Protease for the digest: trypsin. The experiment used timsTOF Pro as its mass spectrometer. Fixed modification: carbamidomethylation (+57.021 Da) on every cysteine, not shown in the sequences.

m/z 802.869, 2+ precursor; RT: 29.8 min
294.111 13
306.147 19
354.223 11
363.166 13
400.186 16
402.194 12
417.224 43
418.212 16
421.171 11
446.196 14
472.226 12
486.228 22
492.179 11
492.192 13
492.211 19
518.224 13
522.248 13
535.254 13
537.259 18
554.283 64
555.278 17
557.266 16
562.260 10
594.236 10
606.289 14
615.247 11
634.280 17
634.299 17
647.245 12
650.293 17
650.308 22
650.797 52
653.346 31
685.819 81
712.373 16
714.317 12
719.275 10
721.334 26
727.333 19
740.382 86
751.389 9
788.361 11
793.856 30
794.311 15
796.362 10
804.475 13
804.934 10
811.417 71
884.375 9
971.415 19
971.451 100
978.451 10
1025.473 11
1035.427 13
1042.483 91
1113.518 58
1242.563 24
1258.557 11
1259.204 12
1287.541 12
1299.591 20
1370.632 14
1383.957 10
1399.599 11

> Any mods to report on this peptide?
None.

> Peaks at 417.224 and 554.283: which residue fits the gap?
The two peaks differ by 137.059; this matches histidine (H), residue mass 137.059.

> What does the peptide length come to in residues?
The peptide has 16 residues.

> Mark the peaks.
y_4 417.224; y_5 554.283; y_6 653.346; y_7 740.382; y_8 811.417; y_9 971.451; y_9(2+) 486.228; y_10 1042.483; y_11 1113.518; y_11(2+) 557.266; y_12 1242.563; y_13 1299.591; y_13(2+) 650.293; y_14 1370.632; y_14(2+) 685.819; y_15(2+) 721.334; b_3 306.147; b_4 363.166; b_5 492.211; b_7 634.280; b_8 794.311; y_4-NH3 400.186; y_5-NH3 537.259; y_10-NH3 1025.473; a_7 606.289; parent-H2O(2+) 793.856

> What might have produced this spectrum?
  YAAGEAACASVHGANR | secure, 99%

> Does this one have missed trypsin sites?
None present.

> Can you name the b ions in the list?
b3, b4, b5, b7 and b8.